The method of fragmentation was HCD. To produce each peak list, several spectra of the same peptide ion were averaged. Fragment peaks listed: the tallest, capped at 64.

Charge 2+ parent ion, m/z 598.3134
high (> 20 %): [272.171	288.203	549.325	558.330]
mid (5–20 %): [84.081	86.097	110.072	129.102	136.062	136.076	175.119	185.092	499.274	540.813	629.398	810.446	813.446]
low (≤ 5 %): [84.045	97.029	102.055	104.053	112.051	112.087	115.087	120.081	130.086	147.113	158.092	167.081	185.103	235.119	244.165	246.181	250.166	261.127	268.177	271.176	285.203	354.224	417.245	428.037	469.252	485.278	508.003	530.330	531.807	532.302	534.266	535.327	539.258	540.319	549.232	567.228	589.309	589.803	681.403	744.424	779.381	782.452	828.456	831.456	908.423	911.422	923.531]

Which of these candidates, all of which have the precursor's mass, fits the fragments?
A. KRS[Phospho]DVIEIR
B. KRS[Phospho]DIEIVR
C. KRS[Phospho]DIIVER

Choice A, KRS[Phospho]DVIEIR. Matching the b and y ions to the spectrum gives 12 for A, 7 for B and 7 for C.

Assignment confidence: 0.99
Matched peaks: prec-H3PO4++ at 549.325; y_2 at 288.203; y_1 at 175.119; K-NH3 immonium at 84.081; b_7-H3PO4 at 810.446; L/I immonium at 86.097; y_7-H3PO4 at 813.446; y_5 at 629.398; b_7 at 908.423; b_2 at 285.203; b_2-NH3 at 268.177; y_6 at 744.424; b_4-H3PO4 at 469.252; prec-NH3++ at 589.803; y_4 at 530.330; prec-H2O++ at 589.309; y_8-H3PO4++ at 485.278; y_8++ at 534.266; y_3 at 417.245; b_3-H3PO4 at 354.224; R-NH3 immonium at 112.087; y_1-NH3 at 158.092; E-H2O immonium at 84.045; y_2-NH3 at 271.176; E immonium at 102.055; b_4 at 567.228; b_8-H3PO4 at 923.531; b_6-H3PO4 at 681.403; b_6 at 779.381; y_7 at 911.422